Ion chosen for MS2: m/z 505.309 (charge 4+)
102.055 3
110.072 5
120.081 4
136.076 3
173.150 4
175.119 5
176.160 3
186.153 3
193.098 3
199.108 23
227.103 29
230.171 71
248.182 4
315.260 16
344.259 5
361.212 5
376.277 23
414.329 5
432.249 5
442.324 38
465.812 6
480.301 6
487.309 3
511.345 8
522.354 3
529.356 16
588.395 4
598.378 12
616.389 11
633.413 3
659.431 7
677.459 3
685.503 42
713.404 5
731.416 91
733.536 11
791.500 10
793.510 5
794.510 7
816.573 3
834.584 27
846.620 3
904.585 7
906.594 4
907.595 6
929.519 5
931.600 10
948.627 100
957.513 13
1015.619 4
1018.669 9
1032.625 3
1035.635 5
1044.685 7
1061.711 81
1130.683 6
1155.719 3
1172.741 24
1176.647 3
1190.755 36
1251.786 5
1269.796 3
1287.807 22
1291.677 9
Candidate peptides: {"(tmt)-LVSSDPEINTK(tmt)K(tmt)": "99%"}
Share of listed intensity explained: 78%; Bond coverage: 10 of 11; Taxon: Homo sapiens; Residues whose order the peaks leave open: L1-V2
Assignments: imm E 102.055, internal-PE-CO 199.108, internal-PE 227.103, tag ion 230.171, a1 315.260, y1 376.277, a2 414.329, b2 442.324, y4-H2O^2 465.812, b3-H2O 511.345, y5-H2O^2 522.354, b3 529.356, a4 588.395, b4-H2O 598.378, b4 616.389, b5-H2O 713.404, b5 731.416, y2 733.536, y3-H2O 816.573, y3 834.584, a7 929.519, y4-NH3 931.600, y4 948.627, b7 957.513, y5-NH3 1044.685, y5 1061.711, y6-H2O 1172.741, y6 1190.755, y7-H2O 1269.796, y7 1287.807

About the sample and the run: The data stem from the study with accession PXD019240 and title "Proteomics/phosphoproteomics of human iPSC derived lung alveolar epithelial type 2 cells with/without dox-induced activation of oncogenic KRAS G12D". The biological material was derived from Homo sapiens. Experimental condition: strain: iPSC line with NKX2-1 GFP and SFTPC tdTomato reporters; material: iPSC-derived alveolar epithelial type 2 cells; genotype: doxycycline-inducible KRAS G12D in AAVS1; extract: whole proteome; tmt mix: doxycycline vs vehicle. Enzyme used for proteolysis: trypsin. Instrument = Q Exactive HF-X. Fragment m/z values are singly charged equivalents where a charge could be assigned, and as recorded otherwise.